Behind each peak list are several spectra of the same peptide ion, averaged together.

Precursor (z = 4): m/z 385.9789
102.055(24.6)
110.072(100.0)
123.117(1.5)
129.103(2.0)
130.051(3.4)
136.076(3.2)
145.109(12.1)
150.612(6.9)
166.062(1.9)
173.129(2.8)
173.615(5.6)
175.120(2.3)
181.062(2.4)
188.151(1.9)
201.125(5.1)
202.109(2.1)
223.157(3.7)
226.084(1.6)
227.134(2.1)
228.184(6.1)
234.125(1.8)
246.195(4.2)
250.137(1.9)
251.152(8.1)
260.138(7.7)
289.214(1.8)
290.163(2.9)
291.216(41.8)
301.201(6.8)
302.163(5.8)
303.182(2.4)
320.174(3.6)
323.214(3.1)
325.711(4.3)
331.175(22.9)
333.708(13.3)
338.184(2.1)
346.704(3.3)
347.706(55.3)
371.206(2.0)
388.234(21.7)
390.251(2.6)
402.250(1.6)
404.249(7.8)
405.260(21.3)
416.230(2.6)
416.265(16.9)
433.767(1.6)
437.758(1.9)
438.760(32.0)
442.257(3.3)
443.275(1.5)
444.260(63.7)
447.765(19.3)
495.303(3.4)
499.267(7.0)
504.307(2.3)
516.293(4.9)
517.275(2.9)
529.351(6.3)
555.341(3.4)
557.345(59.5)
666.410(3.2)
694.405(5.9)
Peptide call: [iTRAQ4plex]-DAILHLSLENK[iTRAQ4plex] (prob. 99%)
Elemental formula: C63[13C]6H117N17[15N]2O20 | From protein: Phosphoethanolamine N-methyltransferase (PMT, Q8IDQ9)
Peak annotations:
  110.07 imm. H
  444.26 b_3
  557.35 b_4
  347.71 b_5^2
  291.22 y_1
  438.76 b_7-18^2
  102.06 imm. E
  331.18 b_2
  388.23 y_2-17
  405.26 y_2
  447.77 b_7^2
  416.27 a_3
  145.11 cleaved tag
  251.15 internal LH
  404.25 b_6^2
  260.14 b_1
  529.35 a_4
  694.41 b_5
  201.13 internal LS
  516.29 y_3-18
  223.16 internal LH-28
  320.17 internal HLS-18
  495.30 b_8-18^2
  666.41 a_5
  517.28 y_3-17
  173.13 internal LS-28
  303.18 a_2
  504.31 b_8^2
  338.18 internal HLS

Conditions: The sample comes from Plasmodium falciparum. Fragmentation mode: HCD.